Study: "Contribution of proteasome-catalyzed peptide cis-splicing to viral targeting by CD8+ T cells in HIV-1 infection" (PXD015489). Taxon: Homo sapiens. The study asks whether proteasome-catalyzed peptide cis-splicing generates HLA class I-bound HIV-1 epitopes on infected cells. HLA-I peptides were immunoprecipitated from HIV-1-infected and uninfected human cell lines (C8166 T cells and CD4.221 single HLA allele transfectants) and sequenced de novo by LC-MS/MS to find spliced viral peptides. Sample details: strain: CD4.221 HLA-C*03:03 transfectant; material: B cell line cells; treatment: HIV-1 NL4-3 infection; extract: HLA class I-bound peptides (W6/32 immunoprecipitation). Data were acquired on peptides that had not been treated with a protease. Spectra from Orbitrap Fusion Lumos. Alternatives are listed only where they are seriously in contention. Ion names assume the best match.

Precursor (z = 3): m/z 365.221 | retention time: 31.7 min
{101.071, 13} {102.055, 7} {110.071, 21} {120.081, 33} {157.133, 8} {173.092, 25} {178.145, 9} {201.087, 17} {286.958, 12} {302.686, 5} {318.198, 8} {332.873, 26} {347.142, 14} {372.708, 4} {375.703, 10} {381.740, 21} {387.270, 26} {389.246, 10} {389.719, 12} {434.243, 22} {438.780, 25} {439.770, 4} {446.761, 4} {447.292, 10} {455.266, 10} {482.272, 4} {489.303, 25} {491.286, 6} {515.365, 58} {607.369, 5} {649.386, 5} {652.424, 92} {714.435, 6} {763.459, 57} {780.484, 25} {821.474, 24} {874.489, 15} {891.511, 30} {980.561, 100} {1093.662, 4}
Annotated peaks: y3 387.270; y4 515.365; y5 652.424; y6 780.484; y7++ 455.266; y8 980.561; y6-NH3 763.459; y7-H2O 891.511; y8-NH3++ 482.272; a2 157.133; internal AE-CO 173.092; internal AE 201.087; imm Q 101.071; imm E 102.055; imm H 110.071
ID: IAEQHKRVL (99%)
Modifications: none | Formula: C48H84N16O13 | Calculated monoisotopic mass: 1092.6404 Da | Cleavages seen: 6 of 8 | Protein: Docking protein 4 (DOK4, Q8TEW6) | Taxon: Homo sapiens | Neutral mass: 1092.641 Da | Stretches of unproven order: R7-L9